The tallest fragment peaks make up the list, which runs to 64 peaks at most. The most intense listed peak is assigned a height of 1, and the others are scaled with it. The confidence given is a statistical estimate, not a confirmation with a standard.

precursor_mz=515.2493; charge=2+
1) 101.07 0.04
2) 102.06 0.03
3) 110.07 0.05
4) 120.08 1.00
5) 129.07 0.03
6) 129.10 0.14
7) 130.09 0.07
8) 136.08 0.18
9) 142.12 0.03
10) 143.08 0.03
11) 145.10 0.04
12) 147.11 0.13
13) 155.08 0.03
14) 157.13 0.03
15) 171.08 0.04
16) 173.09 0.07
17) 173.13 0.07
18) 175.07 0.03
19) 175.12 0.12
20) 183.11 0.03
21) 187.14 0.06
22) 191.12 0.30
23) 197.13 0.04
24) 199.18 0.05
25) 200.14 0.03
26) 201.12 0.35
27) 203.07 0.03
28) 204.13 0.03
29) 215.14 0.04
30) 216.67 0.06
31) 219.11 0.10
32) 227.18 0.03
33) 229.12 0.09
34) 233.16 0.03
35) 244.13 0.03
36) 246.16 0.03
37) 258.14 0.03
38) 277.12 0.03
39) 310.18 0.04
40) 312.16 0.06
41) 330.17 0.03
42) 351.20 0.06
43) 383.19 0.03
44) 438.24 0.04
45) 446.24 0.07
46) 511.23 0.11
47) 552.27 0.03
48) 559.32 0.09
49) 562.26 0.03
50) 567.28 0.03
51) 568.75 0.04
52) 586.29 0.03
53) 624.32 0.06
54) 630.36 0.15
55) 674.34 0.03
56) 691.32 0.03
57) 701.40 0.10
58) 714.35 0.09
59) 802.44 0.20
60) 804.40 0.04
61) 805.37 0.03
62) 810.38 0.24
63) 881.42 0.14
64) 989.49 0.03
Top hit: FAGEIC[+57.0215]GFK with an M+1 precursor 0.90
Chemical formula: C47H69N11O13S
Measured neutral mass: 1028.484 Da (M+1 peak)
Residues the ladder does not order: G3-E4, G7-F8
Annotated peaks:
- 101.07: internal-AG-CO
- 102.06: imm. E
- 120.08: imm. F
- 129.07: internal-AG
- 129.10: y1-H2O
- 130.09: y1-NH3
- 147.11: y1
- 191.12: a2
- 219.11: b2
- 351.20: y3
- 511.23: y4
- 624.32: y5
- 810.38: y7
- 881.42: y8

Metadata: Sampled organism(s): Homo sapiens. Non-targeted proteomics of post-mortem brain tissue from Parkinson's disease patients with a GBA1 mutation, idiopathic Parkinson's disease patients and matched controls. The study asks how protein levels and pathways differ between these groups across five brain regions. Recorded for this sample: material: brain tissue; clinical group: idiopathic Parkinson's disease. Proteolysis was carried out with trypsin. These are HCD spectra acquired on Q Exactive HF.